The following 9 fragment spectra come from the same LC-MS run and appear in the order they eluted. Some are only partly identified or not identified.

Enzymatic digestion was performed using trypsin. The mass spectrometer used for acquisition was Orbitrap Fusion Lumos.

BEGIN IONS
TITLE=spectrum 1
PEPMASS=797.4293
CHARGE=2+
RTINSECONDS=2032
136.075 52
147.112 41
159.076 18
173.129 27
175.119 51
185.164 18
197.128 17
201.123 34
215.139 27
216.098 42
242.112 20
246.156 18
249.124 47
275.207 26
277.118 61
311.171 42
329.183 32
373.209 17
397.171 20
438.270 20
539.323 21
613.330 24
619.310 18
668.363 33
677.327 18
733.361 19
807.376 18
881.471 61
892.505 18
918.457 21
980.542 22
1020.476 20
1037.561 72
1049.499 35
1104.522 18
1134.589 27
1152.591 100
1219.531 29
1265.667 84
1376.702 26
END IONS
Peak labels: no assignments
ID: none found

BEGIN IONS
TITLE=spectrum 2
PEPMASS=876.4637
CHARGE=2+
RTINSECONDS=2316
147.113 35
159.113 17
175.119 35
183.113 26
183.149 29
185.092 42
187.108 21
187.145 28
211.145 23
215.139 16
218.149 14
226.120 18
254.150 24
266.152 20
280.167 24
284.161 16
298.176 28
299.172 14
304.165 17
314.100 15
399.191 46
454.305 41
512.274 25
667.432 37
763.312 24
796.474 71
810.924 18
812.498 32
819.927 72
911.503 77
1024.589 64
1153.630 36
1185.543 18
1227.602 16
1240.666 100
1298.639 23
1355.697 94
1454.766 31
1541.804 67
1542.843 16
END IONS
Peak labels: y1 +K (147.113); y4 +PPI (454.305); y6 +GR (667.432); y7 +E (796.474); y9 +VD[Methyl] (1024.589); y10 +E (1153.630); y11 +S (1240.666); y12 +D (1355.697); y13 +V (1454.766); y14 +S (1541.804); y15(2+) +P (819.927); b2 +LP (211.145); b3 +S (298.176); b5 +VD (512.274); b12 (1298.639); y15-H2O(2+) (810.924); b3-H2O (280.167); a2 (183.149); int(SV-CO) (159.113); int(PS) (185.092); int(SV) (187.108); int(PSV-H2O) (266.152); int(PSV) (284.161); int(PSVD) (399.191)
ID: LPSVDSEVD[Methyl]EGRPPIK (confidence 25%); alternatively LPSVDSE[Methyl]VDEGRPPIK (confidence 20%)
The site of the modification is ambiguous.

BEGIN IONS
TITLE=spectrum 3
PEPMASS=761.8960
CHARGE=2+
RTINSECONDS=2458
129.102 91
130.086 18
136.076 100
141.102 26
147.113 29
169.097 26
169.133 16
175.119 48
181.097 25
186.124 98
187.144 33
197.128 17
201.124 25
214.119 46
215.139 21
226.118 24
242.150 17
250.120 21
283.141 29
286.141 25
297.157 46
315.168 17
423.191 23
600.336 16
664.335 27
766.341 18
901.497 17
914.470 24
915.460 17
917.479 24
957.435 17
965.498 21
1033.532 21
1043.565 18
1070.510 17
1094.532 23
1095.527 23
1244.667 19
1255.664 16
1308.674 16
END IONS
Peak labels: y1 +K (147.113); y3 +M[Oxidation]E (423.191); y5 +LQ (664.335); y8 +TTV (965.498); y9 +E (1094.532); y11 +TL (1308.674); b2 +NV (214.119); b3 +T (315.168); y1-H2O (129.102); y1-NH3 (130.086); y5-CH4SO (600.336); y8-CH4SO (901.497); y11-CH4SO (1244.667); b3-H2O (297.157); a2 (186.124); y9 M+1 (1095.527)
ID: NVTLETTVLQM[Oxidation]EK selected as M+1 (confidence 99%)

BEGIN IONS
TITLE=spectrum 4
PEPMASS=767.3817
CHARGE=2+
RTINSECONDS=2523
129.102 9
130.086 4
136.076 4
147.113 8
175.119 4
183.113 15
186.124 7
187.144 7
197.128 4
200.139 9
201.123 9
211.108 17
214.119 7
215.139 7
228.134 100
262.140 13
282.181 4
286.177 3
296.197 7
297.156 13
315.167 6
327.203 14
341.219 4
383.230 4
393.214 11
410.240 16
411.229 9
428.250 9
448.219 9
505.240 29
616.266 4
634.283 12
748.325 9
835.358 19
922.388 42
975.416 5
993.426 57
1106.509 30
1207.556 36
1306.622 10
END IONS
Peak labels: y1 +K (147.113); y2 +D (262.140); y3 +W (448.219); y4 +G (505.240); y5 +E (634.283); b2 +LN (228.134); b3 +V (327.203); b4 +T (428.250); y1-H2O (129.102); y1-NH3 (130.086); b2-NH3 (211.108); b4-H2O (410.240); a2 (200.139); int(VT-H2O) (183.113); int(NV-CO) (186.124); int(TL-CO) (187.144); int(TL-H2O) (197.128); int(VT) (201.123); int(NV) (214.119); int(TL) (215.139); int(TLA) (286.177); int(NVT-H2O) (297.156); int(NVT) (315.167)
ID: LNVTLATDAEGWDK selected as M+1 (confidence 99%)

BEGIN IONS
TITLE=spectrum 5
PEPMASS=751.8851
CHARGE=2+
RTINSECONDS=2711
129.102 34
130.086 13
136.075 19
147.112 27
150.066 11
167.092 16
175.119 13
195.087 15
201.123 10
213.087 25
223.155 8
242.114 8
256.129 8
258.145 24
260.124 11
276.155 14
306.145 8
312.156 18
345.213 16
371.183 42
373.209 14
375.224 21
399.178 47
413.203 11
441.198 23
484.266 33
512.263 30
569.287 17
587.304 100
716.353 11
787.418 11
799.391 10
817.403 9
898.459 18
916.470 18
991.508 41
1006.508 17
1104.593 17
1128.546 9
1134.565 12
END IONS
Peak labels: no assignments
ID: no confident match

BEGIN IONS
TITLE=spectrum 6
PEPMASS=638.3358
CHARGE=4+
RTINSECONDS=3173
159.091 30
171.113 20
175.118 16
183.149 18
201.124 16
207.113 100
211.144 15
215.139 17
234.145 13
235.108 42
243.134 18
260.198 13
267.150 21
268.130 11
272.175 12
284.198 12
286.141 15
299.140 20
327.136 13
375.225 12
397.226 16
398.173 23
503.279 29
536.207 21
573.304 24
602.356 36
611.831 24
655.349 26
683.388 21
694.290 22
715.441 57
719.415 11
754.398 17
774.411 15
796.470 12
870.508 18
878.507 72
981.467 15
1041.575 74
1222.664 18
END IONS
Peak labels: y2 +SK (234.145); y7 (683.388); y8 +L (796.470); y12 (1222.664); y12(2+) (611.831); y13(2+) +S (655.349); y15(2+) +PT (754.398); y4-NH3(2+) (201.124); y9-NH3 (878.507); int(PTS-H2O) (268.130); int(PTS) (286.141); imm. W (159.091)
ID: FKPVWIEE[Methyl]PTSPDDVLGHAAISK (confidence 15%); alternatively FKPVWIE[Methyl]EPTSPDDVLGHAAISK (confidence 15%); alternatively FK[Methyl]PVWIEEPTSPDDVLGHAAISK (confidence 10%)
The site of the modification is ambiguous.

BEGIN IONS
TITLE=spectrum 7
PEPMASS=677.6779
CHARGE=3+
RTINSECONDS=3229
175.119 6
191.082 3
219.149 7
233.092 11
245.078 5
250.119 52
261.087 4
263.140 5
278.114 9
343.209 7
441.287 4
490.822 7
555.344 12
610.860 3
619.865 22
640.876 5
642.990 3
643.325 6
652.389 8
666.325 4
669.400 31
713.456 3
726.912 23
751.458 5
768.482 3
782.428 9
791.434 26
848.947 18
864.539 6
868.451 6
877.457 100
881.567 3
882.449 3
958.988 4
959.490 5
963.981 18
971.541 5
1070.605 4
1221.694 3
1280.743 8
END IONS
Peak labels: no assignments
ID: not identified

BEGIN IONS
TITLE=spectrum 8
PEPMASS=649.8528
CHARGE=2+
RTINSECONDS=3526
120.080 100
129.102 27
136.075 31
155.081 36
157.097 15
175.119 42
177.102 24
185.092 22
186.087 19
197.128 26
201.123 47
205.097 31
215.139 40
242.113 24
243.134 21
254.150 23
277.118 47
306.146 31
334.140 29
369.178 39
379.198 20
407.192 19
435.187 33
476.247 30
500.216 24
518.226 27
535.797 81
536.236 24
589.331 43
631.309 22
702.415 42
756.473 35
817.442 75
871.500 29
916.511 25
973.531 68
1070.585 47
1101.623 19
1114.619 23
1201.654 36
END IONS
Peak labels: y1 +R (175.119); y4 +SVD (476.247); y5 +L (589.331); y6 +I (702.415); y7 +D (817.442); y8 +V (916.511); y9 +G (973.531); y10 +P (1070.585); y10(2+) (535.797); a2 (201.123); int(PGV) (254.150); int(PGVD) (369.178)
ID: N[Deamidated]LPGVDILSVDR (confidence 95%)
Precursor error: +2.5 ppm

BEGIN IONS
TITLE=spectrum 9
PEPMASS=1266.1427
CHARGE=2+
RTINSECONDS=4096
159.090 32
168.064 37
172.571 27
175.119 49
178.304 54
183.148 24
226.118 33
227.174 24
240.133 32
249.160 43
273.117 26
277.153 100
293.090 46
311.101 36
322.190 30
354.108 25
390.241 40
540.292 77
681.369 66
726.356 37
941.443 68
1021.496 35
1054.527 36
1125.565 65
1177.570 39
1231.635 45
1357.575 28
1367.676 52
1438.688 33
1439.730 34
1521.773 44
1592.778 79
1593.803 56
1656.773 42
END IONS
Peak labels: y1 +R (175.119); y2 +F (322.190); y4 +AF (540.292); y6 +AD (726.356); y8 +SQ (941.443); y9 +L (1054.527); y10 +A (1125.565); y12 +NQ (1367.676); y13 +A (1438.688); y15 +AM[Oxidation] (1656.773); b2 +LY (277.153); b3 +L (390.241); y15-CH4SO (1592.778); a2 (249.160); int(LL) (227.174); int(SGQ) (273.117)
ID: LYLLSGQVAM[Oxidation]ANQALSQADAFFR selected as M+1 (confidence 98%)